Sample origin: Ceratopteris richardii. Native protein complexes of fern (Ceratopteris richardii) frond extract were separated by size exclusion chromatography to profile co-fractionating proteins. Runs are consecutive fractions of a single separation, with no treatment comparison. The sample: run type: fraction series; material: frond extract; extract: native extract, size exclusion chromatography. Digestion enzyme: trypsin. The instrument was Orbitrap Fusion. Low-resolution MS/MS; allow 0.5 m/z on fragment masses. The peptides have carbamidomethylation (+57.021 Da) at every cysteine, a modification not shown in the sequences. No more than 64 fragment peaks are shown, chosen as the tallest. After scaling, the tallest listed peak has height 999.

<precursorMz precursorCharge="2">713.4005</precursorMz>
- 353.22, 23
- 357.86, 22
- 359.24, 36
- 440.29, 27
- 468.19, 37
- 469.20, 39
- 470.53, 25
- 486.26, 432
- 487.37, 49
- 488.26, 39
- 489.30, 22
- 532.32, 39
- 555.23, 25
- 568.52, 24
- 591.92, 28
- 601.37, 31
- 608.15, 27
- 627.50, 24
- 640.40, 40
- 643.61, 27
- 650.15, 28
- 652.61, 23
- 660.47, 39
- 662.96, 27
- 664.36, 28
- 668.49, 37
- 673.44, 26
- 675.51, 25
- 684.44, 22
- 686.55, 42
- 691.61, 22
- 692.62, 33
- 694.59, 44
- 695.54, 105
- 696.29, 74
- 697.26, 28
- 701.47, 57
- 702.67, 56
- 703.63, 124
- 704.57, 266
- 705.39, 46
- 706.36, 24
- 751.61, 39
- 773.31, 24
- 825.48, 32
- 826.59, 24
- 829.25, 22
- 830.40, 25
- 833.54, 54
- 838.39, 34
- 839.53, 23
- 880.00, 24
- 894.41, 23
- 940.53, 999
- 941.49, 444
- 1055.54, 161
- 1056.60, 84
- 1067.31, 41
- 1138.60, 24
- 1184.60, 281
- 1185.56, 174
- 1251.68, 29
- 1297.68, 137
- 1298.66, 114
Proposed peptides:
- KIEDPELLEAIR	very high
Mods: none
Calculated monoisotopic mass: 1424.7875 Da
Bonds covered: 9 of 11
Observed mass: 1424.786 Da
Fragment ions: 359.24 [y3+]; 488.26 [y4+]; 601.37 [y5+]; 940.53 [y8+]; 1055.54 [y9+]; 1184.60 [y10+]; 1297.68 [y11+]; 486.26 [b4+]; 1138.60 [b10+]; 1251.68 [b11+]; 353.22 [b3-H2O+]; 468.19 [b4-H2O+]; 469.20 [b4-NH3+]; 555.23 [a5+]; 704.57 [precursor-H2O++]; 487.37 [b4+ 13C]; 941.49 [y8+ 13C]; 1056.60 [y9+ 13C]; 1185.56 [y10+ 13C]; 1298.66 [y11+ 13C]